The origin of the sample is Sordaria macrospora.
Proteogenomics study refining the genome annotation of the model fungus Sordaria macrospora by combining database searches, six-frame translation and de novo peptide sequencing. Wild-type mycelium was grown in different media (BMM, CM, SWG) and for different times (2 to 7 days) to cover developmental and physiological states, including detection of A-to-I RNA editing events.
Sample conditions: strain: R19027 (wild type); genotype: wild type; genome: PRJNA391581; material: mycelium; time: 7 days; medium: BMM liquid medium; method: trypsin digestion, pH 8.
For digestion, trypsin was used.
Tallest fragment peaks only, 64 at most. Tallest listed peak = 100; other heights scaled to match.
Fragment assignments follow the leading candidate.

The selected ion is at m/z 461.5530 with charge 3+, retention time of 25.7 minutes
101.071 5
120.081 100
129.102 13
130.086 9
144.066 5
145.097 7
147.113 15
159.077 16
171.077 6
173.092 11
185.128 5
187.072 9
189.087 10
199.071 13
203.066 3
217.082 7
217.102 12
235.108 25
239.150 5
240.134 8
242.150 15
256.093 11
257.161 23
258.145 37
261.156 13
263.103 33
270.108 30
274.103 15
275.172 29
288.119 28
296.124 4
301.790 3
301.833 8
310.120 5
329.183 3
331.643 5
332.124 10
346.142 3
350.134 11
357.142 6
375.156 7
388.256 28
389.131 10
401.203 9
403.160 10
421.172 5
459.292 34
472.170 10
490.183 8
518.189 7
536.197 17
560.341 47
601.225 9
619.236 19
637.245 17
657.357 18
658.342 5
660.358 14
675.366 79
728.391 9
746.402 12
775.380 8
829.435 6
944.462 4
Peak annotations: 147.113 is y1, 275.172 is y2, 388.256 is y3, 459.292 is y4, 560.341 is y5, 675.366 is y6, 746.402 is y7, 263.103 is b2, 350.134 is b3, 421.172 is b4, 536.197 is b5, 637.245 is b6, 129.102 is y1-H2O, 130.086 is y1-NH3, 257.161 is y2-H2O, 258.145 is y2-NH3, 657.357 is y6-H2O, 658.342 is y6-NH3, 329.183 is y6-H2O^2, 728.391 is y7-H2O, 829.435 is y8-H2O, 944.462 is y9-H2O, 332.124 is b3-H2O, 403.160 is b4-H2O, 518.189 is b5-H2O, 619.236 is b6-H2O, 235.108 is a2, 145.097 is int. TA-CO, 159.077 is int. SA, 173.092 is int. TA, 185.128 is int. AI, 187.072 is int. AD, 189.087 is int. DT-CO, 199.071 is int. DT-H2O, 203.066 is int. DS, 217.082 is int. DT, 242.150 is int. IQ, 256.093 is int. DSA-H2O, 270.108 is int. ADT-H2O, 274.103 is int. DSA, 288.119 is int. ADT, 389.131 is int. DSAD, 401.203 is int. DTAI, 101.071 is imm Q, 120.081 is imm F
Leading candidate: FDSADTADTAIQK
Posterior probability: 0.99
Chemical formula: C58H91N15O24
Error: +0.7 ppm
Intensity explained: 85%
Bond coverage: 11 of 12
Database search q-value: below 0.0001
Protein: RRM domain-containing protein (SMACR_08294, A0A8S8ZQ09)
Location: 380-392
Order taken from the database: F1-D2